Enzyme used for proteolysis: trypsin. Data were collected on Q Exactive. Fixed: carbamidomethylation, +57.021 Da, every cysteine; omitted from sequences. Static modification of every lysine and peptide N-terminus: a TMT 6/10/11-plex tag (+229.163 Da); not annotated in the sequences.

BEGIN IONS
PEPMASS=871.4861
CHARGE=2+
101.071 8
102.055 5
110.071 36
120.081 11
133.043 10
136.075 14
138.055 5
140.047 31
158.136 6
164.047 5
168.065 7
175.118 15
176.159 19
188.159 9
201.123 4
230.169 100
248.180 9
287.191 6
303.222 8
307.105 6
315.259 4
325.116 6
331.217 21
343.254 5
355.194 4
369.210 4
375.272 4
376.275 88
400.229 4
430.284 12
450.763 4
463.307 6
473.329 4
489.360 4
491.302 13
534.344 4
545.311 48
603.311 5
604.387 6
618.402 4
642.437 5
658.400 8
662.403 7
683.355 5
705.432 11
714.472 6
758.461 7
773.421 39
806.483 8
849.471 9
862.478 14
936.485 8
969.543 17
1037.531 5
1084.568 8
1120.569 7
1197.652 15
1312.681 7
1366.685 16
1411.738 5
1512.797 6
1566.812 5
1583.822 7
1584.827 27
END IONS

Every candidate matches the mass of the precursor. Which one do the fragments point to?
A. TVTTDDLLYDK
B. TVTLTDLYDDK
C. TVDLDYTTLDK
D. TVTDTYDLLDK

C - TVDLDYTTLDK. The b and y ion matches total 7 for A, 7 for B, 18 for C and 8 for D.

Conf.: very strong, 99%
Assigned peaks: 230.17 -> whole tag, 376.28 -> y1, 545.31 -> b3, 773.42 -> b5, 331.22 -> b1, 969.54 -> y6, 1366.69 -> b10, 1197.65 -> y8, 862.48 -> precursor-H2O^2, 136.08 -> immonium Y, 491.30 -> y2, 430.28 -> b2, 705.43 -> y4, 1084.57 -> y7, 303.22 -> a1, 806.48 -> y5, 658.40 -> b4, 936.49 -> b6, 1120.57 -> b8-H2O, 1312.68 -> y9, 604.39 -> y3, 1037.53 -> b7, 1411.74 -> y10